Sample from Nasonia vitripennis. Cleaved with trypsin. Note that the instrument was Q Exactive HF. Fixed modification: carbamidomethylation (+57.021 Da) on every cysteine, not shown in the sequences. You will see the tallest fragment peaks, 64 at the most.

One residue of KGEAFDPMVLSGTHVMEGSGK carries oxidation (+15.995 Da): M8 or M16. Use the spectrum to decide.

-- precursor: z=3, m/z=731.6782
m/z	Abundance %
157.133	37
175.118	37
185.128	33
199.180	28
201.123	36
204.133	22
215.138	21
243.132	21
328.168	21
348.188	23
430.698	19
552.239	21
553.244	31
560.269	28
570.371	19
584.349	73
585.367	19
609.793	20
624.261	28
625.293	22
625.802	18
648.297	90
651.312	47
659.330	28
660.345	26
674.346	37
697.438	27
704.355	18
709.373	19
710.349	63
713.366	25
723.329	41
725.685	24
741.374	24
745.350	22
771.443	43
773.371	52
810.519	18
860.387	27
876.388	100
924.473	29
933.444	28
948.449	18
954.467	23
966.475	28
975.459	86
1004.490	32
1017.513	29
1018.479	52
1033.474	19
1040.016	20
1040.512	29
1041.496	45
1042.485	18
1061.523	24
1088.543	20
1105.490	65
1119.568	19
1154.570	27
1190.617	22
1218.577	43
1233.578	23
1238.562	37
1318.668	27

Site = M16; peptide = KGEAFDPMVLSGTHVM(+15.99)EGSGK. Ion(s) b8 at 876.388, b9 at 975.459 and y11 at 1105.490: match for M16, no match for M8.

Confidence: good
Ions assigned:
m/z 204.133: y2
m/z 328.168: internal PMV
m/z 348.188: y4
m/z 430.698: y8++
m/z 553.244: y11++
m/z 560.269: y6-CH4SO
m/z 609.793: y12++
m/z 624.261: y6
m/z 648.297: b6
m/z 659.330: y13++
m/z 710.349: p-CH4SO+++
m/z 723.329: y7
m/z 725.685: p-H2O+++
m/z 741.374: y15-CH4SO++
m/z 745.350: b7
m/z 773.371: y15++
m/z 860.387: y8
m/z 876.388: b8
m/z 954.467: y10-CH4SO
m/z 975.459: b9
m/z 1041.496: y11-CH4SO
m/z 1088.543: b10
m/z 1105.490: y11
m/z 1154.570: y12-CH4SO
m/z 1218.577: y12